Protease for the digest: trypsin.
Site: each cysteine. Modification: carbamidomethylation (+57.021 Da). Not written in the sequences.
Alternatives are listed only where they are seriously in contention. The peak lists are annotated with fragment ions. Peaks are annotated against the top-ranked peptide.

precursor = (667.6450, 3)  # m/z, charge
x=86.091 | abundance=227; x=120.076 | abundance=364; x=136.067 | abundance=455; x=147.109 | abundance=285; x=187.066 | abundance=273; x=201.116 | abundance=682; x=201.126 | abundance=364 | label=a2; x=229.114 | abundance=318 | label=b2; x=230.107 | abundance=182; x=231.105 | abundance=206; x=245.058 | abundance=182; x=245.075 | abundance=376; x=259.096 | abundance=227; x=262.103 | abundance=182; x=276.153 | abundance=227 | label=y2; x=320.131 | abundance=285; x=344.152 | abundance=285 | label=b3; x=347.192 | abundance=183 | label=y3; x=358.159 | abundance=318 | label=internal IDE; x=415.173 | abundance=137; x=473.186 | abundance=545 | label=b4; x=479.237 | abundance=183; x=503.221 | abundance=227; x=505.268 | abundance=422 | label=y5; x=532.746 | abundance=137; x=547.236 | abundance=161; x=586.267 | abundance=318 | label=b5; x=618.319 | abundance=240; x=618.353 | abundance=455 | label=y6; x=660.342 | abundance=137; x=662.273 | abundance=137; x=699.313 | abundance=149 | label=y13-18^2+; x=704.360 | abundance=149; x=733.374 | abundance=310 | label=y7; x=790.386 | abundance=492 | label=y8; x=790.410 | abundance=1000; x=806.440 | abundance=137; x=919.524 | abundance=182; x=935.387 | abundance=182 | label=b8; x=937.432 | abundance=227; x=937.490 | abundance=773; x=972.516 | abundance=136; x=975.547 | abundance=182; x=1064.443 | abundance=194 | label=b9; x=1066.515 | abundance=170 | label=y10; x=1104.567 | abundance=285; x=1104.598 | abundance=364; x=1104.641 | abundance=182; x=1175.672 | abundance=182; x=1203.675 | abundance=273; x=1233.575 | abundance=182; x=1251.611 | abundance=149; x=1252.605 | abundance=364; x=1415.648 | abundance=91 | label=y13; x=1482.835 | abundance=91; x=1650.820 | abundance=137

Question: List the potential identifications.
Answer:
- DIDELYGEEFGDLGTAEK 0.99

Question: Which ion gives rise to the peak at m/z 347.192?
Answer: The annotation at m/z 347.192 is y3, which stands for the last 3 residues (AEK), charge 1+.

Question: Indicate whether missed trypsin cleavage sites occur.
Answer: No, none.